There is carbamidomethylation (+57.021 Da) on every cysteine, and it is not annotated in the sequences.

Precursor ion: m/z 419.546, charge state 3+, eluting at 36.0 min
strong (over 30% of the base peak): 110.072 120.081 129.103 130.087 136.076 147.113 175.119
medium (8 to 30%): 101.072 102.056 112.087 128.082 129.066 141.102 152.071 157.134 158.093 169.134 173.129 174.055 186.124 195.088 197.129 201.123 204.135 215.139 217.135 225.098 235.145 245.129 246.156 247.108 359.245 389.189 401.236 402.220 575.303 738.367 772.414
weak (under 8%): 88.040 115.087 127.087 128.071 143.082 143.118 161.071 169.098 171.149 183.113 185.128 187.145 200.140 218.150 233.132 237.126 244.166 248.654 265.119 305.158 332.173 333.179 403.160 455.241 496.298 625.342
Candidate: M[Oxidation]LSHFEHIAR
Confidence: very high
Modifications: oxidation on M1
Molecular formula: C55H85N17O15S
Calculated mass: 1255.6132 Da
Matched intensity: 32%
Cleavages seen: 7 of 9
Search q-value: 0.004
Protein: Probable acyl-coenzyme A oxidase acox-1.5 (acox-1.5, P34355)
Protein positions: 482-491
Fragment annotation:
102.056  imm(E)
110.072  imm(H)
112.087  imm(R-NH3)
120.081  imm(F)
158.093  y1-NH3
175.119  y1
197.129  b2-CH4SO
233.132  a2
246.156  y2
248.654  y4++
359.245  y3
455.241  y7++
496.298  y4
625.342  y5
772.414  y6

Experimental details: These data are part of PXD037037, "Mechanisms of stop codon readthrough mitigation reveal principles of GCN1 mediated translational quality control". Species listed for the study: Caenorhabditis elegans and Homo sapiens. Protein cleavage by trypsin. Spectra were recorded on Q Exactive HF using HCD fragmentation.